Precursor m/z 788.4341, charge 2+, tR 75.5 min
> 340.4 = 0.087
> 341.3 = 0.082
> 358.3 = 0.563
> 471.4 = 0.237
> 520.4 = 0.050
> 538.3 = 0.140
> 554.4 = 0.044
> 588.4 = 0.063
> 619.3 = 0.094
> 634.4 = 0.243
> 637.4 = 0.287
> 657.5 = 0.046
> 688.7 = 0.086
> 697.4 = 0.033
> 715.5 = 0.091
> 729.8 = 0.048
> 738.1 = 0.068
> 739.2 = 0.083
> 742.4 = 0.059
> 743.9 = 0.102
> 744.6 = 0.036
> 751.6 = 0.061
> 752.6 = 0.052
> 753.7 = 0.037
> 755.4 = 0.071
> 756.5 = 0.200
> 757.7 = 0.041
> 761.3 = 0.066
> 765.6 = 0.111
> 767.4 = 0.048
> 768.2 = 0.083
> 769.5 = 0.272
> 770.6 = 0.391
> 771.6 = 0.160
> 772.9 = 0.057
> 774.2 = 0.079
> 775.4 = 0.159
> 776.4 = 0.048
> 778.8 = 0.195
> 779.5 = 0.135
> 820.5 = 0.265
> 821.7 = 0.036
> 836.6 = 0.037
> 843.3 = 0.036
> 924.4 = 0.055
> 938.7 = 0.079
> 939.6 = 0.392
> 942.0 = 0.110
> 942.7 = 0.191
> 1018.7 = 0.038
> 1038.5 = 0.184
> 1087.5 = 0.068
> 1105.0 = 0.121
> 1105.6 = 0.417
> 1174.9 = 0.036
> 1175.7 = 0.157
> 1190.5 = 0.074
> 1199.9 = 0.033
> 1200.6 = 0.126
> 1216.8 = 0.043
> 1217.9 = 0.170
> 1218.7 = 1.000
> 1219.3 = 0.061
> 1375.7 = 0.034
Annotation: 939.6 = y7, 1038.5 = y8, 1175.7 = y9, 588.4 = y9++, 1375.7 = y11, 688.7 = y11++, 739.2 = y12++, 538.3 = b5, 637.4 = b6, 520.4 = b5-H2O, 619.3 = b6-H2O, 779.5 = precursor-H2O++
Peptide call: VTAEHVLWYIPNK[Label:13C(6)] 0.40; or none of these 0.60

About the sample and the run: Sample origin: Saccharomyces cerevisiae. Recorded for this sample: material: mother cells; treatment: alpha-factor synchronization; time: one cell cycle after G1 release; fraction: fraction 16. Proteolytic enzyme: trypsin. Instrument: LTQ Orbitrap. Fragments were measured at unit resolution, so match them within 0.5 m/z.